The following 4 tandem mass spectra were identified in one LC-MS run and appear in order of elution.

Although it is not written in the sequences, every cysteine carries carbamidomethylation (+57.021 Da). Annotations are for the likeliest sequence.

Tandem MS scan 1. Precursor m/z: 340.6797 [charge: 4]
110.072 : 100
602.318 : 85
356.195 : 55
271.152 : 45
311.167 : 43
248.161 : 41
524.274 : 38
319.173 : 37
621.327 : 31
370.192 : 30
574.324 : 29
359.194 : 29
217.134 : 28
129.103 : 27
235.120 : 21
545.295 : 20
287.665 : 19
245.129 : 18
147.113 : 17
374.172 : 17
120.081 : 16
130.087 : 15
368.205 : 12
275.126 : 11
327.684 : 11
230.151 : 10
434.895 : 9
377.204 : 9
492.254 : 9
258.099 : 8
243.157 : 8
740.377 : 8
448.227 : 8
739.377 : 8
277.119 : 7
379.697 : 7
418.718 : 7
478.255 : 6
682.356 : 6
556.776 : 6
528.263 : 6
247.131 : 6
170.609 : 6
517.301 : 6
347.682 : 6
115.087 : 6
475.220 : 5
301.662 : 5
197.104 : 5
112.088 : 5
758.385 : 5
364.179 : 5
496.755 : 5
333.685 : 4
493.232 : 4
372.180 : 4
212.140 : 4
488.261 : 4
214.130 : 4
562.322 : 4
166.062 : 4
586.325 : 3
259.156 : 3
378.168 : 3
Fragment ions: immonium H at 110.072; immonium R-NH3 at 112.088; immonium F at 120.081; y1-H2O at 129.103; y1-NH3 at 130.087; y1 at 147.113; internal GR at 214.130; internal PF-CO at 217.134; y2-H2O at 230.151; internal PH at 235.120; a3 at 243.157; internal PF at 245.129; b7+++ at 247.131; y2 at 248.161; b3 at 271.152; internal HH at 275.126; internal FE at 277.119; b6++ at 301.662; y5++ at 311.167; y3-H2O at 359.194; b4 at 368.205; b7++ at 370.192; internal PHH at 372.180; internal PFE at 374.172; y3 at 377.204; internal FET at 378.168; y6++ at 379.697; b8++ at 418.718; y11+++ at 434.895; y7++ at 448.227; internal PFET at 475.220; b9++ at 492.254; y8++ at 496.755; y4 at 524.274; b10++ at 556.776; a6 at 574.324; b6 at 602.318; y5 at 621.327; b7 at 739.377; y6-H2O at 740.377; y6 at 758.385
Peptide call: GGRPPHHPFETK
P(correct): 0.98
Calculated monoisotopic mass: 1358.6844 Da | Share of listed intensity explained: 77% | Species: Homo sapiens | Measured neutral mass: 1358.690 Da | Order not shown by the fragments: G2-R3

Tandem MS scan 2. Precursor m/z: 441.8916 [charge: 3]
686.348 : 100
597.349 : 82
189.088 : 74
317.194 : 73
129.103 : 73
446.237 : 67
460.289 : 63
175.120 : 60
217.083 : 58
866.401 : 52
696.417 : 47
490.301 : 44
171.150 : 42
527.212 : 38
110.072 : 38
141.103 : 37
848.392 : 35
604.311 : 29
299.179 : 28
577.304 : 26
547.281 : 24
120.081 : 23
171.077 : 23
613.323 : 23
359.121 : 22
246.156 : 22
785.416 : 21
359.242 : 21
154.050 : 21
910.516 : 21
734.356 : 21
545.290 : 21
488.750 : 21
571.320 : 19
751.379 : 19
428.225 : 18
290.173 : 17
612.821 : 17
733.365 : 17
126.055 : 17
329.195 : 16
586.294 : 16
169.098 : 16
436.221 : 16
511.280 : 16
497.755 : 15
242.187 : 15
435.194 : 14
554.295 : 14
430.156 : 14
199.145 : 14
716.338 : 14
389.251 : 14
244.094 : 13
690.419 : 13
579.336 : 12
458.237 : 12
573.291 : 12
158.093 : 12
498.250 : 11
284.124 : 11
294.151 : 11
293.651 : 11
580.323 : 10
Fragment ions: immonium F at 120.081; y1-NH3 at 158.093; y1 at 175.120; a2 at 189.088; b2 at 217.083; internal LK at 242.187; y2 at 246.156; y6-H2O++ at 293.651; y3 at 317.194; y4-H2O at 428.225; p-NH3+++ at 436.221; y4 at 446.237; y9-H2O++ at 488.750; y9++ at 497.755; y10-H2O++ at 545.290; y5 at 547.281; y10++ at 554.295; b5 at 573.291; y6-H2O at 586.294; y6 at 604.311; y7-H2O at 733.365; y7-NH3 at 734.356; y7 at 751.379; y8-H2O at 848.392; y8 at 866.401
Peptide call: SELKDFGTEAAR
P(correct): 0.99
Calculated monoisotopic mass: 1322.6466 Da | Share of listed intensity explained: 41% | Species: Homo sapiens | Measured neutral mass: 1322.653 Da | Order not shown by the fragments: S1-E2
Likely interfering peptide: PADQDVVHTALR [z=3] - b2 at 169.098; b3 at 284.124; y3 at 359.242; y4 at 460.289; b5 at 527.212; y5 at 597.349; y6 at 696.417; y8 at 910.516

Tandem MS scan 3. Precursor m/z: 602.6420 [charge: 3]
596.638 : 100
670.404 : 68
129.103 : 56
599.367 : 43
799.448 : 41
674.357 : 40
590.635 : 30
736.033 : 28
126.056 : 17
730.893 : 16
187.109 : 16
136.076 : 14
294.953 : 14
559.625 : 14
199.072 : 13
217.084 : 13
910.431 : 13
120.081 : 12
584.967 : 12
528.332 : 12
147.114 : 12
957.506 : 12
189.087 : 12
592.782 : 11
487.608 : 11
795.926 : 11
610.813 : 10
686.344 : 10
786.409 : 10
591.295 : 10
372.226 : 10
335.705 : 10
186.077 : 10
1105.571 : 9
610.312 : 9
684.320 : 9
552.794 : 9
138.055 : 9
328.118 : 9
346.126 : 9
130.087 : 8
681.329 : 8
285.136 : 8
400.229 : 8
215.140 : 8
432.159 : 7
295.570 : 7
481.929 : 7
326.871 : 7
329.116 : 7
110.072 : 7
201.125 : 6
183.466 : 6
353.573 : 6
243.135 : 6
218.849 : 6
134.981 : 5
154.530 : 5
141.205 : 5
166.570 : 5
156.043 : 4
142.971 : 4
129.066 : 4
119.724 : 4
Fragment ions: immonium F at 120.081; y1-H2O at 129.103; y1-NH3 at 130.087; y1 at 147.114; a2 at 189.087; b2-H2O at 199.072; internal EL-CO at 215.140; b2 at 217.084; internal EL at 243.135; b3-H2O at 328.118; y6++ at 335.705; b3 at 346.126; y3 at 372.226; y7++ at 400.229; y4 at 528.332; y10++ at 552.794; y15+++ at 559.625; p-H2O+++ at 596.638; y5 at 599.367; y11++ at 610.312; y11++ iso1 at 610.813; y6 at 670.404; y12++ at 674.357; b6-H2O at 684.320; y13++ at 730.893; y14-H2O++ at 786.409; y7 at 799.448; y9 at 957.506
Peptide call: Q(deam)SELKDFGTEAARPQK
P(correct): 0.99
Calculated monoisotopic mass: 1804.8955 Da | Share of listed intensity explained: 63% | Species: Homo sapiens | Measured neutral mass: 1804.904 Da | Order not shown by the fragments: G8-T9, P14-Q15

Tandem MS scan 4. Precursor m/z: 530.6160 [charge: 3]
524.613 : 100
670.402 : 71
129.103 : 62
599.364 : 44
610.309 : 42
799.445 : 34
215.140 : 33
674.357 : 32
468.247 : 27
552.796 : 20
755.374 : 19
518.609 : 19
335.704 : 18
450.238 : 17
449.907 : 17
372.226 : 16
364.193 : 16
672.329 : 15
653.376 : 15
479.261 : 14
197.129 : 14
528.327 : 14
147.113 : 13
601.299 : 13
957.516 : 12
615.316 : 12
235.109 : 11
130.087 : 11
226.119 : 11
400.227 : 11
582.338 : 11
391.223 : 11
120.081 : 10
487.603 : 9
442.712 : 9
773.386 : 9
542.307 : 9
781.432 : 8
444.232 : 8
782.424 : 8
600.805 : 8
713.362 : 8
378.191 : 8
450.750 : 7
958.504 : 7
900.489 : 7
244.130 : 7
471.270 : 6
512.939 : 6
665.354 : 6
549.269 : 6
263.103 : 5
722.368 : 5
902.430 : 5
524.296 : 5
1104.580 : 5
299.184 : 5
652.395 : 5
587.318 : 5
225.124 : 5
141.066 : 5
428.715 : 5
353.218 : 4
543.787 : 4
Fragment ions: immonium F at 120.081; y1-H2O at 129.103; y1-NH3 at 130.087; y1 at 147.113; a2 at 215.140; b2-H2O at 225.124; internal PQ at 226.119; internal DF-CO at 235.109; internal KD at 244.130; internal DF at 263.103; internal AAR at 299.184; y6++ at 335.704; b3-H2O at 353.218; y3 at 372.226; y7-H2O++ at 391.223; y7++ at 400.227; y12+++ at 449.907; y12+++ iso1 at 450.238; y8++ at 450.750; b4-H2O at 468.247; y9++ at 479.261; y13+++ at 487.603; p-H2O+++ at 524.613; y4 at 528.327; y10-H2O++ at 543.787; y10++ at 552.796; y5-NH3 at 582.338; y5 at 599.364; b11-H2O++ at 600.805; b11-NH3++ at 601.299; y11++ at 610.309; b5-H2O at 615.316; y6-NH3 at 653.376; y12-H2O++ at 665.354; y6 at 670.402; y12++ at 674.357; b13-H2O++ at 713.362; b13++ at 722.368; b7-H2O at 773.386; y7-H2O at 781.432; y7-NH3 at 782.424; y7 at 799.445; y8 at 900.489; b8-H2O at 902.430; y9 at 957.516; y10 at 1104.580
Peptide call: ELKDFGTEAARPQK
P(correct): 0.99
Calculated monoisotopic mass: 1588.8209 Da | Share of listed intensity explained: 83% | Species: Homo sapiens | Measured neutral mass: 1588.826 Da | Order not shown by the fragments: P12-Q13

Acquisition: The sample analysed here came from Homo sapiens. Note that fragmentation was by HCD.